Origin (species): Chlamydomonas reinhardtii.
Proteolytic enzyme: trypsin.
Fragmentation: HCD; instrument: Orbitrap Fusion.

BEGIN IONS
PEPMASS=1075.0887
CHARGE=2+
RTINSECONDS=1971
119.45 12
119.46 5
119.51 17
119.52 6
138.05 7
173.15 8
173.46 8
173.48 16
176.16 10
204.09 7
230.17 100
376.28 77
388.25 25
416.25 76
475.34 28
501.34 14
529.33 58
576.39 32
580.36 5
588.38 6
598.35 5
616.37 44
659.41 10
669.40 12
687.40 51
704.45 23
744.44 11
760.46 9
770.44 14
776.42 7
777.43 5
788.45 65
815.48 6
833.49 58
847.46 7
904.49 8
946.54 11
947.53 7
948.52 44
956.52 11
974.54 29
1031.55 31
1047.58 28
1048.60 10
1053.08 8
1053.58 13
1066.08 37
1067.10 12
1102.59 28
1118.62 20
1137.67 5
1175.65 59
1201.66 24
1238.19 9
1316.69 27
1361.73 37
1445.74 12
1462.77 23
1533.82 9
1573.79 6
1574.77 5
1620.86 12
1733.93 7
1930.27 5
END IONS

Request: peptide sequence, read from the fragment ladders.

The 2+ precursor at m/z 1075.0887 corresponds to a neutral mass of 2148.163 Da.

y ladder, read from the C-terminal end, beginning with water plus a proton (19.018):
y1 376.28: +357.26 = K(+229.16)
y2 475.34: +99.06 = V
y3 576.39: +101.05 = T
y4 704.45: +128.06 = Q
y5 833.49: +129.04 = E
y6 948.52: +115.03 = D
y7 1047.58: +99.06 = V
y8 1118.62: +71.04 = A
y9 1175.65: +57.03 = G
y10 1361.73: +186.08 = W
y11 1462.77: +101.04 = T
y12 1533.82: +71.05 = A
y13 1620.86: +87.04 = S
y14 1733.93: +113.07 = L/I
Gap from the last y ion to MH+: 415.24 = W with the terminal +229.16

Series: b; read from: N-terminus; start: a proton (1.007):
b1 416.25: +415.24 = W with the terminal +229.16
b2 529.33: +113.08 = L/I
b3 616.37: +87.04 = S
b4 687.40: +71.03 = A
b5 788.45: +101.05 = T
b6 974.54: +186.09 = W
b7 1031.55: +57.01 = G
b8 1102.59: +71.04 = A
b9 1201.66: +99.07 = V
b10 1316.69: +115.03 = D
b11 1445.74: +129.05 = E
b12 1573.79: +128.05 = Q
MH+ less water exceeds the last b ion by 557.37, corresponding to a gap of unknown composition

Match = (tmt)-WLSATWGAVDEQTVK(tmt), mass (calc.) = 2148.162 Da. The steps do not tell L from I, so the letters chosen there are not shown by the ladders.

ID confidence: 99%
Peak identities:
230.17: cleaved tag
376.28: y(1)
388.25: a(1)
416.25: b(1)
475.34: y(2)
501.34: a(2)
529.33: b(2)
576.39: y(3)
588.38: a(3)
598.35: b(3)-H2O
616.37: b(3)
659.41: a(4)
669.40: b(4)-H2O
687.40: b(4)
704.45: y(4)
760.46: a(5)
770.44: b(5)-H2O
788.45: b(5)
815.48: y(5)-H2O
833.49: y(5)
946.54: a(6)
948.52: y(6)
956.52: b(6)-H2O
974.54: b(6)
1031.55: b(7)
1047.58: y(7)
1066.08: prec-H2O^2+
1102.59: b(8)
1118.62: y(8)
1175.65: y(9)
1201.66: b(9)
1316.69: b(10)
1361.73: y(10)
1445.74: b(11)
1462.77: y(11)
1533.82: y(12)
1573.79: b(12)
1620.86: y(13)
1733.93: y(14)